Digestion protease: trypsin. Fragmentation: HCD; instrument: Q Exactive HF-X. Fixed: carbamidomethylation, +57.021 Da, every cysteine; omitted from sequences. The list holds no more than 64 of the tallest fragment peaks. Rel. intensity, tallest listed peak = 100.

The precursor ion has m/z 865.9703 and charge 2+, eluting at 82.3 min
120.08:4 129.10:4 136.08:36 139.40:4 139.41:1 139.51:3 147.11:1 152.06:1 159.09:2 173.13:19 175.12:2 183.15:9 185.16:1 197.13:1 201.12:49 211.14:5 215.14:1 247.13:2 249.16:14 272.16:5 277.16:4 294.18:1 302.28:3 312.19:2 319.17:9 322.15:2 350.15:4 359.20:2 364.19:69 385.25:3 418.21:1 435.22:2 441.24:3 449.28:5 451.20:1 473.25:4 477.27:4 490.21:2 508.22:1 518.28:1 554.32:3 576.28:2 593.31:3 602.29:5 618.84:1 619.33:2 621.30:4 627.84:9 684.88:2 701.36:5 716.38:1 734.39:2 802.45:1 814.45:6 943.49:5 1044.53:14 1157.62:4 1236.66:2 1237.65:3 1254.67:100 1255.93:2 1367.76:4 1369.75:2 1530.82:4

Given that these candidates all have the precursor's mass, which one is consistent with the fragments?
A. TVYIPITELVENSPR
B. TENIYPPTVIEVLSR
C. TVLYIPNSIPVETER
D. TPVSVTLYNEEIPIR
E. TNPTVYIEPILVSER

A, i.e. TVYIPITELVENSPR. Matching b and y ions: 16 for A, 1 for B, 7 for C, 1 for D and 1 for E.

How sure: 99%
Labelled peaks: y1 (175.12) | y3 (359.20) | y4 (473.25) | y5 (602.29) | y6 (701.36) | y7 (814.45) | y8 (943.49) | y9 (1044.53) | y10 (1157.62) | y11 (1254.67) | y11^2+ (627.84) | y12 (1367.76) | y13 (1530.82) | b2 (201.12) | b3 (364.19) | b4 (477.27) | y11-H2O (1236.66) | y11-NH3 (1237.65) | y11-H2O^2+ (618.84) | y11-NH3^2+ (619.33) | a2 (173.13) | a4 (449.28) | int IP-CO (183.15) | int IT-H2O (197.13) | int IP (211.14) | int IT (215.14) | int YI-CO (249.16) | int YI (277.16) | int PIT-H2O (294.18) | int PIT (312.19) | int PITE (441.24) | int PITEL (554.32) | imm. Y (136.08)